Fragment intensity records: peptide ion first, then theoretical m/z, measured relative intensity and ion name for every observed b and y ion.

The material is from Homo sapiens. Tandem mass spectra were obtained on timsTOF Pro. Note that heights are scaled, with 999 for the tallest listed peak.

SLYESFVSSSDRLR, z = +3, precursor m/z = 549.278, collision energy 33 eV
222.656 = 699 "y(3)^2"
288.203 = 618 "y(2)"
410.717 = 887 "y(7)^2"
444.304 = 225 "y(3)"
460.251 = 724 "y(8)^2"
533.786 = 999 "y(9)^2"
577.302 = 830 "y(10)^2"
580.261 = 306 "b(5)"
641.823 = 824 "y(11)^2"
646.363 = 543 "y(5)"
723.355 = 868 "y(12)^2"
733.395 = 418 "y(6)"
820.427 = 562 "y(7)"

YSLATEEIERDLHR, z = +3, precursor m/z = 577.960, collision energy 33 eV
348.699 = 618 "y(5)^2"
425.262 = 258 "y(3)"
534.283 = 730 "y(8)^2"
649.328 = 430 "y(10)^2"
684.847 = 478 "y(11)^2"
741.389 = 999 "y(12)^2"
784.905 = 338 "y(13)^2"

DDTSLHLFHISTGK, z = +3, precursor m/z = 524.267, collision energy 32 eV
305.182 = 972 "y(3)"
392.214 = 260 "y(4)"
505.298 = 780 "y(5)"
532.225 = 356 "b(5)"
620.346 = 753 "y(11)^2"
642.357 = 643 "y(6)"
669.284 = 999 "b(6)"
789.425 = 876 "y(7)"
902.509 = 561 "y(8)"

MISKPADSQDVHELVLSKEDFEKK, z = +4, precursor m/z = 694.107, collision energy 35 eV
332.164 = 534 "b(3)"
551.319 = 410 "y(4)"
655.314 = 689 "b(12)^2"
666.346 = 186 "y(5)"
719.835 = 511 "b(13)^2"
743.376 = 372 "b(7)"
776.377 = 999 "b(14)^2"
795.388 = 341 "y(6)"
923.483 = 480 "y(7)"
1010.515 = 302 "y(8)"
1073.493 = 333 "b(10)"
1073.537 = 410 "y(18)^2"
1109.055 = 852 "y(19)^2"
1157.582 = 565 "y(20)^2"

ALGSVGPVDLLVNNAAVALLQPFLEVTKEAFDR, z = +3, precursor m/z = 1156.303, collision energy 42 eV
428.250 = 880 "b(5)"
485.272 = 398 "b(6)"
681.393 = 615 "b(8)"
726.380 = 999 "y(12)^2"
765.389 = 300 "y(6)"
909.504 = 447 "b(10)"
1116.605 = 538 "y(20)^2"
1207.632 = 727 "y(10)"
1223.160 = 657 "y(22)^2"
1393.758 = 426 "y(25)^2"
1579.812 = 63 "y(13)"
1589.382 = 63 "b(31)^2"